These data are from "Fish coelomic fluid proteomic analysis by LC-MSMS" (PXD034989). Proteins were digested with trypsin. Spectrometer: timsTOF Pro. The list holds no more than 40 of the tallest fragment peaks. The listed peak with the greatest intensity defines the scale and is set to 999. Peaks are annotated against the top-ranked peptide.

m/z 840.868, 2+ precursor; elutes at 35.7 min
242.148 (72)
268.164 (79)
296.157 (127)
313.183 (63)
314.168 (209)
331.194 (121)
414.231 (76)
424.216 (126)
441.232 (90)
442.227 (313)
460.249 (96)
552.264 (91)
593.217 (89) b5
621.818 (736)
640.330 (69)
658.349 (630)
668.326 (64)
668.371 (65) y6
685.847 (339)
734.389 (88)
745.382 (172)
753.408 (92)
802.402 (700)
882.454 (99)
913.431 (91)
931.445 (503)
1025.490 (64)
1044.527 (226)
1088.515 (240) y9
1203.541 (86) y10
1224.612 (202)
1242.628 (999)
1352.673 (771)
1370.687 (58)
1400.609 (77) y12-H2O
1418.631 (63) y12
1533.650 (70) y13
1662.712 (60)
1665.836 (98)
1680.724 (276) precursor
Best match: FDQSDPC[Carbamidomethyl]YAALEHK
Conf.: fairly confident
Runners-up: nothing close
Mods: carbamidomethylation on C7 | Chemical formula: C73H105N19O25S | Calculated monoisotopic mass: 1679.7250 Da | Intensity explained: 11% | Measured neutral mass: 1679.721 Da | Order not fixed by the main ion series: Q3-S4, P6-Y8, A9-K14